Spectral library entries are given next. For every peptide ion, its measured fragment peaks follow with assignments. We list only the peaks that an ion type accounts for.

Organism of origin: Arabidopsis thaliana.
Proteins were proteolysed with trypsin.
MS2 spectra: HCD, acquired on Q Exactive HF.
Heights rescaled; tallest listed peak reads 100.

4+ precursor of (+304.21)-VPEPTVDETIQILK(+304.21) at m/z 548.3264
#1 101.071	9 imm(Q)
#2 102.055	7 imm(E)
#3 305.214	31 intact tag
#4 328.113	6 int(DET-H2O)
#5 346.124	4 int(DET)
#6 376.287	9 a1
#7 403.279	2 y4 2+
#8 404.282	53 b1
#9 413.203	7 int(PTVD)
#10 451.319	100 y1
#11 542.245	2 int(PTVDE)
#12 564.403	30 y2
#13 602.381	3 a3
#14 630.377	36 b3
#15 643.291	3 int(PTVDET)
#16 677.487	9 y3
#17 805.545	2 y4
#18 810.466	4 b5-H2O
#19 828.478	3 b5
Confidence: 99%

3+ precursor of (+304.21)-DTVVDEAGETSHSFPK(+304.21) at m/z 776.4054
#1 102.055	9 imm(E)
#2 110.072	49 imm(H)
#3 120.081	3 imm(F)
#4 187.071	5 int(GE)
#5 197.103	6 int(SH-CO)
#6 215.103	3 int(VD)
#7 225.098	11 int(SH)
#8 245.077	7 int(DE)
#9 305.214	12 intact tag
#10 344.145	3 int(VDE)
#11 420.242	14 b1
#12 451.319	31 y1
#13 460.268	4 y5 2+
#14 521.288	8 b2
#15 548.373	100 y2
#16 592.362	4 a3
#17 620.357	26 b3
#18 695.441	22 y3
#19 719.425	20 b4
#20 770.737	3 parent-NH3 3+
#21 782.474	24 y4
#22 807.881	7 b13-H2O 2+
#23 834.452	25 b5
#24 935.503	3 a6
#25 963.496	14 b6
#26 1034.529	10 b7
#27 1091.555	8 b8
#28 1220.597	9 b9
#29 1390.674	7 b11-H2O
Confidence: 99%

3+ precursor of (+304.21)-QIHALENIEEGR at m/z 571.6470
#1 101.071	3 imm(Q)
#2 102.055	10 imm(E)
#3 110.072	100 imm(H)
#4 112.087	4 imm(R-NH3)
#5 157.134	4 int(AL-CO)
#6 158.092	7 y1-NH3
#7 175.119	12 y1
#8 181.108	3 int(HA-CO)
#9 185.128	3 int(AL)
#10 209.103	5 int(HA)
#11 215.114	3 y2-NH3
#12 215.139	4 int(LE-CO)
#13 232.140	17 y2
#14 243.134	4 int(LE)
#15 244.092	5 int(EN)
#16 305.214	7 intact tag
#17 342.211	44 b3 2+
#18 344.157	2 y3-NH3
#19 357.176	5 int(LEN)
#20 361.182	8 y3
#21 377.730	19 b4 2+
#22 405.278	5 a1
#23 433.272	57 b1
#24 490.225	8 y4
#25 498.794	3 b6 2+
#26 518.362	13 a2
#27 546.357	57 b2
#28 555.814	4 b7 2+
#29 603.308	5 y5
#30 683.415	5 b3
#31 700.323	4 y6-NH3
#32 717.351	14 y6
#33 828.381	4 y7-H2O
#34 829.372	3 y7-NH3
#35 846.393	17 y7
#36 959.477	21 y8
#37 1030.513	23 y9
Confidence: 99%

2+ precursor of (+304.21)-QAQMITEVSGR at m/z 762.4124
#1 104.053	17 imm(M)
#2 112.087	27 imm(R-NH3)
#3 158.093	35 y1-NH3
#4 175.119	75 y1
#5 215.114	17 y2-NH3
#6 232.141	19 y2
#7 302.146	31 y3-NH3
#8 305.214	63 intact tag
#9 319.173	30 y3
#10 331.144	15 int(AQM)
#11 405.279	35 a1
#12 418.241	100 y4
#13 433.273	95 b1
#14 504.312	32 b2
#15 547.285	20 y5
#16 632.368	91 b3
#17 648.332	34 y6
#18 753.900	17 parent-NH3 2+
#19 876.495	28 b5
#20 892.456	36 y8
#21 1020.516	29 y9
#22 1091.551	69 y10
#23 1106.584	18 b7
Confidence: 99%